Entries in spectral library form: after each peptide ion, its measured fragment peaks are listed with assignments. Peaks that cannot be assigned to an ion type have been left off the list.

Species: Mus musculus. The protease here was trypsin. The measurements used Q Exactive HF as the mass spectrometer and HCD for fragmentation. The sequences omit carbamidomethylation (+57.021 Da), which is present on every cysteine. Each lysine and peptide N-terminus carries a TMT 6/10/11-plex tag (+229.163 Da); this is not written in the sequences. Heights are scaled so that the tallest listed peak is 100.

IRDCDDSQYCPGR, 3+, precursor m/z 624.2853
133.043|71 (C(cam) immonium)
136.076|100 (Y immonium)
155.082|10 (int. PG)
158.092|40 (y1-NH3)
175.119|86 (y1)
215.114|13 (y2-NH3)
230.170|82 (tag ion)
276.065|10 (int. DC)
307.695|21 (b3++)
312.167|91 (y3-NH3)
315.112|9 (int. CPG)
315.259|11 (a1)
329.193|77 (y3)
343.254|12 (b1)
445.223|21 (b5++)
472.198|23 (y4-NH3)
482.329|10 (b2-NH3)
489.224|60 (y4)
502.737|60 (b6++)
597.356|33 (b3-NH3)
614.381|11 (b3)
652.288|45 (y5)
763.318|12 (y6-NH3)
850.354|8 (y7-NH3)
867.379|46 (y7)
872.413|12 (b5-NH3)
982.404|28 (y8)
1004.466|9 (b6)
P(correct): 0.99

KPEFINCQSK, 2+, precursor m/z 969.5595
230.170|100 (tag ion)
374.171|9 (int. PEF)
376.276|12 (y1)
463.308|11 (y2)
559.432|19 (a1)
587.427|35 (b1)
591.365|4 (y3)
751.396|4 (y4)
865.441|14 (y5)
932.595|2 (a4)
960.592|3 (b4)
1351.685|20 (y9)
P(correct): 0.99